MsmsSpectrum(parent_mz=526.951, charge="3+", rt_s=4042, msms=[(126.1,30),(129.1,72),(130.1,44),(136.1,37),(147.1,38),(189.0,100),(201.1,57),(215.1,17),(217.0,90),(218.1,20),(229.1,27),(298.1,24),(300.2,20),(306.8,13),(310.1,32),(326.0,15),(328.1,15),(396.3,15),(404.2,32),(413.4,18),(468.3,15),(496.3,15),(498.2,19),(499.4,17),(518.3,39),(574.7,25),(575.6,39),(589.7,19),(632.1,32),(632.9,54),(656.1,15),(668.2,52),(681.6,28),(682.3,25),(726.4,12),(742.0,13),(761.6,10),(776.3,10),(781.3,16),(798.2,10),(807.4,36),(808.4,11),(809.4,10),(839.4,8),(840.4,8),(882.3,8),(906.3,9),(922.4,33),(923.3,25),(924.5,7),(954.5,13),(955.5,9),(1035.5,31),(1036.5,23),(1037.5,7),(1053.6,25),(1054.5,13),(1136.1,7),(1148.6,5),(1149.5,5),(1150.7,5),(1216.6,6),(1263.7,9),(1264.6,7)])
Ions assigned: 129.1 is y1-H2O; 136.1 is immonium Y; 147.1 is y1; 189.0 is a2; 217.0 is b2; 298.1 is b3-H2O; 310.1 is y2; 404.2 is y6²⁺; 498.2 is y12³⁺; 518.3 is y8²⁺; 574.7 is y9²⁺; 632.1 is y10²⁺; 682.3 is y11²⁺; 807.4 is y6; 808.4 is y6+i; 922.4 is y7; 923.3 is y7+i; 1035.5 is y8; 1036.5 is y8+i; 1148.6 is y9; 1263.7 is y10; 1264.6 is y10+i
First choice: SEVDLLDIRVEYK (confidence 99%)
PTMs: none
Formula: C70H115N17O24
Matched intensity: 50%
Backbone bonds with an ion: 9 of 12
Protein's organism: Xenopus laevis
Neutral mass: 1577.831 Da

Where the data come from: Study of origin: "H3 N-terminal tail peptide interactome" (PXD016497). Sample source (organism): Xenopus laevis. Sample details: material: egg extract; extract: biotinylated H3.3 N-terminal tail peptide pull-down, streptavidin beads. The peptides come from proteins digested with trypsin. These are HCD spectra acquired on Orbitrap Fusion. Fragment m/z values are accurate only to about 0.5.